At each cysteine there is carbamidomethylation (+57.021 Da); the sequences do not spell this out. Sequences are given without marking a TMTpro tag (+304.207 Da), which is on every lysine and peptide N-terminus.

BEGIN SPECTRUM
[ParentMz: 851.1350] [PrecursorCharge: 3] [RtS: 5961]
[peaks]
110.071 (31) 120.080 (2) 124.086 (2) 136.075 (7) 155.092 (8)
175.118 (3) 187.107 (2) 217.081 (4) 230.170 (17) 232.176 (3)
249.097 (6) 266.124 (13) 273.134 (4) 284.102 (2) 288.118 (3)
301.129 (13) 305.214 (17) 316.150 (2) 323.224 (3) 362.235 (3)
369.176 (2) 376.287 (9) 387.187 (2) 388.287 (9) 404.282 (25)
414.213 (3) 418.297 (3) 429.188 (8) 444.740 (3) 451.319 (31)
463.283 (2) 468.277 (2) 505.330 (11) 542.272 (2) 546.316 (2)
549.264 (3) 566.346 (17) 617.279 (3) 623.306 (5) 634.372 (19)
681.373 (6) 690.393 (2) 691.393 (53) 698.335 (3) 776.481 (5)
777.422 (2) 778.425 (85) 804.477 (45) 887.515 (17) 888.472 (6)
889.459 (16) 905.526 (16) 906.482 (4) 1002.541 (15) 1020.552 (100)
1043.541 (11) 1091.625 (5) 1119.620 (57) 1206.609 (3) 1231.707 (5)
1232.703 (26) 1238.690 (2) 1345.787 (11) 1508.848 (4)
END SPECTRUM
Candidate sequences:
- VTEGLTDVILYHQPDDK (confidence 99%)
Mods: only the fixed ones | Molecular formula: C102[13C]14H185N23[15N]4O36 | Monoisotopic mass: 2550.3827 Da | Precursor mass error: +0.2 ppm | Bond coverage: 16 of 16 | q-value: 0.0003 | Observed mass: 2550.383 Da | Order not shown by the fragments: none
Labelled peaks: [(451.319, "y1"), (566.346, "y2"), (681.373, "y3"), (778.425, "y4"), (906.482, "y5"), (1043.541, "y6"), (1206.609, "y7"), (404.282, "b1"), (505.330, "b2"), (634.372, "b3"), (691.393, "b4"), (804.477, "b5"), (905.526, "b6"), (1020.552, "b7"), (1119.620, "b8"), (1232.703, "b9"), (1345.787, "b10"), (1508.848, "b11"), (888.472, "y5-H2O"), (889.459, "y5-NH3"), (444.740, "y5-H2O 2+"), (887.515, "b6-H2O"), (1002.541, "b7-H2O"), (376.287, "a1"), (776.481, "a5"), (1091.625, "a8"), (217.081, "internal TD"), (266.124, "internal HQ"), (273.134, "internal YH-CO"), (288.118, "internal TEG"), (301.129, "internal YH"), (316.150, "internal TDV"), (387.187, "internal GLTD"), (414.213, "internal LYH"), (429.188, "internal YHQ"), (542.272, "internal LYHQ"), (110.071, "imm H"), (136.075, "imm Y"), (305.214, "whole tag")]

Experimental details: Species sampled: Mus musculus. Conditions of this sample: material: chondrocytes; extract: total protein (unenriched); fraction: 02. The enzyme used for digestion was trypsin. Note that the instrument was Orbitrap Fusion Lumos.